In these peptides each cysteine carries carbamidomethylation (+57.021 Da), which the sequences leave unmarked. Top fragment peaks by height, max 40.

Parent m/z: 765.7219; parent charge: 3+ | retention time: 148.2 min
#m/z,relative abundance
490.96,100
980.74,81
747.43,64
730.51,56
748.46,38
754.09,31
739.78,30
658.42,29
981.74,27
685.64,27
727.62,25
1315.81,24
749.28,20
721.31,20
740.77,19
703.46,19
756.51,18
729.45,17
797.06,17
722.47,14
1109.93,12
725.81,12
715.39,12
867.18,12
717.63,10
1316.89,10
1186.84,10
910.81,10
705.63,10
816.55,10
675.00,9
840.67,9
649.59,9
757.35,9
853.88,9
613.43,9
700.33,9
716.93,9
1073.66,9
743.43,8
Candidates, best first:
* GDQTSTIIQELEPGVEYFIR, 90%
Formula: C102H159N25O35; Monoisotopic mass: 2294.1430 Da; Precursor error: +0.4 ppm; Explained intensity: 46%; Bonds covered: 7 of 19; Organism: Homo sapiens; Termini: one end was not made by the enzyme; Stretches of unproven order: G1-T6, Q9-E10, P13-V15, E16-R20
Interpreted peaks: 490.96 = y8(2+); 980.74 = y8; 658.42 = b12(2+); 981.74 = y8 iso1; 727.62 = y5; 1315.81 = b12; 703.46 = b7; 797.06 = y13(2+); 1109.93 = y9; 1316.89 = b12 iso1; 1186.84 = b11; 816.55 = b8; 840.67 = b16-H2O(2+); 649.59 = b12-H2O(2+); 853.88 = y14(2+); 1073.66 = b10

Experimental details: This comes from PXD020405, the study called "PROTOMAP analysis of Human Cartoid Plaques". The sample originates from Homo sapiens. The enzyme used for digestion was trypsin. Tandem mass spectra were obtained by CID. Expect fragment mass errors of up to 0.5 m/z.